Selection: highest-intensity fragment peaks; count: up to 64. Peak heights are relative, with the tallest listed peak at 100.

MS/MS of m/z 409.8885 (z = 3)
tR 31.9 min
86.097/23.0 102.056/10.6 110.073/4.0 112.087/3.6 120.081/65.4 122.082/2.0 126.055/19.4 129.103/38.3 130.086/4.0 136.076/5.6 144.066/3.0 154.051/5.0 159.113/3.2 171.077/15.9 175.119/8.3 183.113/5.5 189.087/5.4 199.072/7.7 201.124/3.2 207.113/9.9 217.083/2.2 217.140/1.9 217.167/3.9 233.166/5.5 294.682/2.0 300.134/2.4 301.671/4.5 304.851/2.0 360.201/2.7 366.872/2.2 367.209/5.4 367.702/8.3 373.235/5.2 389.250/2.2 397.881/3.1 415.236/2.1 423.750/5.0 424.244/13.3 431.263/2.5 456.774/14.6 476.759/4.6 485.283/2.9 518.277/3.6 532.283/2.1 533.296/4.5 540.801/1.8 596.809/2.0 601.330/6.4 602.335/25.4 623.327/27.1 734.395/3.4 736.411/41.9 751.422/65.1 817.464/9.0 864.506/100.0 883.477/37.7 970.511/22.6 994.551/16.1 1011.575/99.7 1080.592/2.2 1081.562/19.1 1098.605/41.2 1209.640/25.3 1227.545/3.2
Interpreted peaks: 294.682 is y(4)++, 751.422 is y(5), 864.506 is y(6), 1011.575 is y(7), 1098.605 is y(8), 366.872 is y(8)+++, 217.083 is b(2), 476.759 is b(7)++, 129.103 is y(1)-H2O, 130.086 is y(1)-NH3, 415.236 is y(3)-NH3, 734.395 is y(5)-NH3, 367.209 is y(5)-H2O++, 367.702 is y(5)-NH3++, 423.750 is y(6)-H2O++, 424.244 is y(6)-NH3++, 994.551 is y(7)-NH3, 1080.592 is y(8)-H2O, 540.801 is y(8)-H2O++, 199.072 is b(2)-H2O, 102.056 is a(1), 189.087 is a(2), 86.097 is L/I immonium, 112.087 is R-NH3 immonium, 120.081 is F immonium, 136.076 is Y immonium
Possible peptides: {"ESFLYRREK": 0.99}
Modifications: none
Formula: C55H86N16O16
Precursor mass error: +2.4 ppm
Matched intensity: 60%
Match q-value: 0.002
Protein: FLYWCH-type zinc finger-containing protein 1 (FLYWCH1, Q4VC44)
Organism: Homo sapiens

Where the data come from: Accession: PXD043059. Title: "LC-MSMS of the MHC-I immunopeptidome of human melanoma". Sample origin: Homo sapiens. Experimental condition: extract: MHC class I immunoprecipitated peptides. Take into account that no protease digestion was applied to these peptides. The instrument in this experiment was orbitrap.